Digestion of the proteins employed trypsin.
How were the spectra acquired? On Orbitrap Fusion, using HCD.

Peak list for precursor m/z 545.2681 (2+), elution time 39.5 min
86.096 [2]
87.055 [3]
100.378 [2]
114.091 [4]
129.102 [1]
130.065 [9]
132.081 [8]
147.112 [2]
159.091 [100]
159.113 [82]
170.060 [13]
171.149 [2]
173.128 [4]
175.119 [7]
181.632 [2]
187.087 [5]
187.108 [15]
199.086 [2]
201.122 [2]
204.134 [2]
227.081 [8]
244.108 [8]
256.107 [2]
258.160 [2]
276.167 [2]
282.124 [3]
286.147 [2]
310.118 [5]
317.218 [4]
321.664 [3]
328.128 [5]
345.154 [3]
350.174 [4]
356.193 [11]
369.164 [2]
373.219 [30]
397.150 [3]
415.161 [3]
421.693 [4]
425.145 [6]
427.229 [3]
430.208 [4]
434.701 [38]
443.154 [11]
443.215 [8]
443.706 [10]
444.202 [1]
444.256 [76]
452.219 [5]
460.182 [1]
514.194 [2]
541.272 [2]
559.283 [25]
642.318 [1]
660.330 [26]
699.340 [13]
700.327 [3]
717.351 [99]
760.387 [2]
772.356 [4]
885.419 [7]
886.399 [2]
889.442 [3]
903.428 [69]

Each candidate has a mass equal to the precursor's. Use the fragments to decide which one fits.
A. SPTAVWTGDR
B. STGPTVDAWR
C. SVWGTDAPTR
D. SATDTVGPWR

SVWGTDAPTR, candidate C.

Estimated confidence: very strong
Interpreted peaks: 159.09: immonium W, 159.11: a2, 175.12: y1, 187.11: b2, 244.11: int WG, 276.17: y2, 321.66: y6-H2O^2+, 345.15: int WGT, 350.17: y7-H2O^2+, 356.19: y3-NH3, 373.22: y3, 427.23: y4-NH3, 430.21: b4, 443.22: y8-H2O^2+, 443.71: y8-NH3^2+, 444.26: y4, 452.22: y8^2+, 460.18: int WGTD, 541.27: y5-H2O, 559.28: y5, 642.32: y6-H2O, 660.33: y6, 699.34: y7-H2O, 700.33: y7-NH3, 717.35: y7, 885.42: y8-H2O, 886.40: y8-NH3, 903.43: y8